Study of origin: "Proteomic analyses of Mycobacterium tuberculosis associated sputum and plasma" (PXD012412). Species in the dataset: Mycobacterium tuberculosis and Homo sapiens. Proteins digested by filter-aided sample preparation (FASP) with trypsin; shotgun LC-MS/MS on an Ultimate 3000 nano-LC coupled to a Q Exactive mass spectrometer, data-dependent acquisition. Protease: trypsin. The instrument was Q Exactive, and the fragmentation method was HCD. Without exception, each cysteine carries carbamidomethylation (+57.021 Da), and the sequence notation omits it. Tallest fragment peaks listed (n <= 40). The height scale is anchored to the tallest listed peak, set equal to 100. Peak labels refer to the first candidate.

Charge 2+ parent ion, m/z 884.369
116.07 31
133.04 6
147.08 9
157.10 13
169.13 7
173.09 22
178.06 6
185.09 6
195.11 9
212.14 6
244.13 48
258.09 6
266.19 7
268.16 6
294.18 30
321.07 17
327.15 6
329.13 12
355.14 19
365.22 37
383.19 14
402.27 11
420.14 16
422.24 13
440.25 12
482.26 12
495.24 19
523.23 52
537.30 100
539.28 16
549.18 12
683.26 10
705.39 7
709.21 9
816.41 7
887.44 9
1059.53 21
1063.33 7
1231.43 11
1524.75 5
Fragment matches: 116.07 is y1 | 173.09 is y2 | 244.13 is y3 | 440.25 is y5 | 537.30 is y6 | 705.39 is y8 | 1059.53 is y11 | 321.07 is b2 | 420.14 is b3 | 549.18 is b4 | 709.21 is b5 | 1231.43 is b10 | 133.04 is a1 | 195.11 is int. PP | 258.09 is int. CP | 268.16 is int. PVA | 294.18 is int. PPV | 329.13 is int. CPA | 355.14 is int. CPP | 365.22 is int. APPV | 422.24 is int. PPVAG | 523.23 is int. PPCPA
Best hit: CCVECPPCPAPPVAGP
Assignment confidence: 99%
Modified residues: only the fixed ones
Bonds covered: 10 of 15
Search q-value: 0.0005
Precursor neutral mass: 1766.723 Da